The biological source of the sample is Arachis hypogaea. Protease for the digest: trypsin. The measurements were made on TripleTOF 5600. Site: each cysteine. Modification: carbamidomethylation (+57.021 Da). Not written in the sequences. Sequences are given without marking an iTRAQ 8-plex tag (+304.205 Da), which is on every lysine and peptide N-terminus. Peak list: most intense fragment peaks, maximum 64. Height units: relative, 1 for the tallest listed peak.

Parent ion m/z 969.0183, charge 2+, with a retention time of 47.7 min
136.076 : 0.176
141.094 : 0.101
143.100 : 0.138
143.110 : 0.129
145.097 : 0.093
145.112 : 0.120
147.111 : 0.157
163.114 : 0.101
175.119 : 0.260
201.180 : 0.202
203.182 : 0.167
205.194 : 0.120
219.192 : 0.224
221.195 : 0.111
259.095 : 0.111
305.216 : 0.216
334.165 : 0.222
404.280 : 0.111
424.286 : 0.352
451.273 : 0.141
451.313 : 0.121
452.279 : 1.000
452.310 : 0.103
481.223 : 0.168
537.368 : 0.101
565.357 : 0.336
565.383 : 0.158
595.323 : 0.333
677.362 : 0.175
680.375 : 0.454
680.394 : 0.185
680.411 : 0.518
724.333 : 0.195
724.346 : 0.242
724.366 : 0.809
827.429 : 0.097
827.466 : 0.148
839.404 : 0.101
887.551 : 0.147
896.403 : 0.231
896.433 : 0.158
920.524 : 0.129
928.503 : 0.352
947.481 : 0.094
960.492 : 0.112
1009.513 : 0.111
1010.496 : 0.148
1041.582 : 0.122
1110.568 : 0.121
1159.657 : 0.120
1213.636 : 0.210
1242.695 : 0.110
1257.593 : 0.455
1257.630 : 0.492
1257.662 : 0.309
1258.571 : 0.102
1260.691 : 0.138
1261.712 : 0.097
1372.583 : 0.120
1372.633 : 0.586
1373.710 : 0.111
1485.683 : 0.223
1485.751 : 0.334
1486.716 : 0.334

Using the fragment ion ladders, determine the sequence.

Precursor m/z = 969.0183, charge = 2+, neutral mass = 1936.022 Da.

y series | from C-terminus | start H2O + H+ (19.018):
y1 175.119: +156.101 = R
y3 451.273: +276.154 = possibly L/I + Y
y5 595.323: +144.050 = possibly G + S
y6 724.366: +129.043 = E
y7 839.404: +115.038 = D
y9 1009.513: +170.109 = possibly A + V, or G + L/I
y? 1485.751: +476.238 = a stretch of undetermined residues
Subtract the last y ion from the whole peptide (MH+): 451.28 = F with the terminal +304.21

From a start of one proton (1.007), the b ions read from the N-terminal end:
b1 452.279: +451.272 = F with the terminal +304.21
b2 565.357: +113.078 = L/I
b3 680.394: +115.037 = D
b4 827.466: +147.072 = F
b5 928.503: +101.037 = T
b6 1041.582: +113.079 = L/I
b8 1213.636: +172.054 = possibly D + G
b? 1486.716: +273.080 = a stretch of undetermined residues
Taking water and the last b ion from MH+ leaves 432.30 = a mass that would fit K(+304.21)

The complement of y 839.404 lies 57.05 from b 1041.582: G

These steps get as far as FLDFTLGDE(144.050 Da)(276.154 Da)R, leaving the gaps open. L = Leu or Ile.

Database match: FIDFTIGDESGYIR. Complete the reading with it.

Gap 144.050 -> SG (144.053)
Gap 276.154 -> YI (276.147)
Peptide mass: 1935.988 Da (calculated).

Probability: 99%
Assigned peaks: b1 = 452.279 | y6 = 724.366 | y12 = 1372.633 | y11 = 1257.593 | a1 = 424.286 | b5 = 928.503 | b2 = 565.357 | y13 = 1485.751 | b11 = 1486.716 | y5 = 595.323 | y1 = 175.119 | y8 = 896.403 | b8 = 1213.636 | b3 = 680.394 | immonium Y = 136.076 | b4 = 827.466 | y3 = 451.273 | b6 = 1041.582 | parent-NH3^2+ = 960.492 | y9 = 1009.513 | y7 = 839.404 | a2 = 537.368